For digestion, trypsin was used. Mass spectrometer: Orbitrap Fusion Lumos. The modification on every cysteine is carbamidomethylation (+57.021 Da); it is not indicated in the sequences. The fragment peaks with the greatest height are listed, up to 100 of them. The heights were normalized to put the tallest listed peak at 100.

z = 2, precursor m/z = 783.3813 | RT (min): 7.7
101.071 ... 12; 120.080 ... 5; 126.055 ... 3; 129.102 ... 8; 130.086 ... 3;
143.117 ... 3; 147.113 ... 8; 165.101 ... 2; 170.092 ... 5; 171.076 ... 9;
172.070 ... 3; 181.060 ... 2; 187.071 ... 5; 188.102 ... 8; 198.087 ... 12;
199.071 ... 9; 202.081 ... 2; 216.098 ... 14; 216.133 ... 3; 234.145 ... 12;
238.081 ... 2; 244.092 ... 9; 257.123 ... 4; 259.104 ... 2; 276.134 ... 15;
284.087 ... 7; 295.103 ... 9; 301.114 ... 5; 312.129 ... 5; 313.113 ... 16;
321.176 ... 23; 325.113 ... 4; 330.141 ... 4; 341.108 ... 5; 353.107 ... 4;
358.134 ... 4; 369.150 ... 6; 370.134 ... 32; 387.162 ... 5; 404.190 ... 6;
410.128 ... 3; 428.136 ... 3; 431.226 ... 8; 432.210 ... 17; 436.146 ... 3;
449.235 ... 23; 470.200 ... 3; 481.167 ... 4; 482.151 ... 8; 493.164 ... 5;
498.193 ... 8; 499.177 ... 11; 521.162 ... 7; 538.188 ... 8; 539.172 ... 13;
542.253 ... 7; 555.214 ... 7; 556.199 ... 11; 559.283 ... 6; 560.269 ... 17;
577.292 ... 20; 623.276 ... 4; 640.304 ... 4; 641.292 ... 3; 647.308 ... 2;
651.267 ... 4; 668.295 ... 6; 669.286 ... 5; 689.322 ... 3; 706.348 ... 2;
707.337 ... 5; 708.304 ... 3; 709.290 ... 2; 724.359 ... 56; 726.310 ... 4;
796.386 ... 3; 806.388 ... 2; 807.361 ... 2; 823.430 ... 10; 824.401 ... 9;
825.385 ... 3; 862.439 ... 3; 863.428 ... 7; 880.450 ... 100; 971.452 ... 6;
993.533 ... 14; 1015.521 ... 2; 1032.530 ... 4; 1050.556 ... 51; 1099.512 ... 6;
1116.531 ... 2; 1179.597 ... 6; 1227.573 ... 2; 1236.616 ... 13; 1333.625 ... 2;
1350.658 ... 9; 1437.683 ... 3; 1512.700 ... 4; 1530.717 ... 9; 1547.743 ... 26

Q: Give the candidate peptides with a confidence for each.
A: QSNGEGIGVFQQSSK, probability 99%

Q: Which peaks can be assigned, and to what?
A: 101.071 -> a1, 120.080 -> imm(F), 129.102 -> y1-H2O, 130.086 -> y1-NH3, 147.113 -> y1, 172.070 -> internal-NG, 187.071 -> internal-GE, 188.102 -> a2, 198.087 -> b2-H2O, 199.071 -> b2-NH3, 202.081 -> internal-SN, 216.098 -> b2, 216.133 -> y2-H2O, 234.145 -> y2, 244.092 -> internal-GEG, 257.123 -> internal-QQ, 259.104 -> internal-SNG, 276.134 -> internal-FQ, 301.114 -> internal-NGE, 312.129 -> b3-H2O, 313.113 -> b3-NH3, 321.176 -> y3, 330.141 -> b3, 358.134 -> internal-NGEG, 369.150 -> b4-H2O, 370.134 -> b4-NH3, 387.162 -> b4, 404.190 -> internal-FQQ, 431.226 -> y4-H2O, 432.210 -> y4-NH3, 449.235 -> y4, 498.193 -> b5-H2O, 499.177 -> b5-NH3, 555.214 -> b6-H2O, 556.199 -> b6-NH3, 559.283 -> y5-H2O, 560.269 -> y5-NH3, 577.292 -> y5, 668.295 -> b7-H2O, 669.286 -> b7-NH3, 706.348 -> y6-H2O, 707.337 -> y6-NH3, 724.359 -> y6, 726.310 -> b8-NH3, 823.430 -> y7, 862.439 -> y8-H2O, 863.428 -> y8-NH3, 880.450 -> y8, 971.452 -> b10-H2O, 993.533 -> y9, 1050.556 -> y10, 1099.512 -> b11-H2O, 1179.597 -> y11, 1227.573 -> b12-H2O, 1236.616 -> y12, 1333.625 -> y13-NH3, 1350.658 -> y13, 1437.683 -> y14